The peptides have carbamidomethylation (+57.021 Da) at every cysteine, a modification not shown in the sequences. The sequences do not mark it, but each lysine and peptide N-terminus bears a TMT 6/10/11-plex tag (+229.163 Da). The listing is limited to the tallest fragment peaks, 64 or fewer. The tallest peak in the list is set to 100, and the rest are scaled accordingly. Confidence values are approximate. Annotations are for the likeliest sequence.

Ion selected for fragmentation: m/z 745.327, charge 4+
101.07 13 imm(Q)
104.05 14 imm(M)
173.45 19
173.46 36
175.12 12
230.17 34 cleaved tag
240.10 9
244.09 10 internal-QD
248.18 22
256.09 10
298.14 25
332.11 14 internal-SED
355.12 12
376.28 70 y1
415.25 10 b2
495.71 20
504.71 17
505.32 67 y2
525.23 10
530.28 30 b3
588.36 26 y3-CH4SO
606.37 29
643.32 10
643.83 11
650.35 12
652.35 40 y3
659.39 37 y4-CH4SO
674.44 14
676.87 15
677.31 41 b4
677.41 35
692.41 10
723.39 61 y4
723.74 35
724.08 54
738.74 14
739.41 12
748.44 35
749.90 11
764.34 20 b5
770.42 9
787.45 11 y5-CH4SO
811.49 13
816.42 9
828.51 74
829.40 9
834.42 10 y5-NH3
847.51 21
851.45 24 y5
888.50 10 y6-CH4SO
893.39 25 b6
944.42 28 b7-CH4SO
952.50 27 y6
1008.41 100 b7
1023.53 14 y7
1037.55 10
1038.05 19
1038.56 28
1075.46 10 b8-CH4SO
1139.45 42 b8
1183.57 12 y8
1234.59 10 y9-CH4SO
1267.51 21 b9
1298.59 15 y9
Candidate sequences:
1. NADM(+15.99)SEDMQQDAVDCATQAM(+15.99)EK, 0.99
Theoretical neutral mass: 2977.2815 Da
Bonds covered: 17 of 21
Source protein: Dynein light chain 2, cytoplasmic (DYNLL2, Q96FJ2)
Protein positions: 10-31
Observed mass: 2977.279 Da

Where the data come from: Origin (species): Homo sapiens. Experimental condition: material: sperm from semen; clinical group: normal. The peptides come from proteins digested with trypsin. Data were collected with HCD fragmentation on Orbitrap Fusion.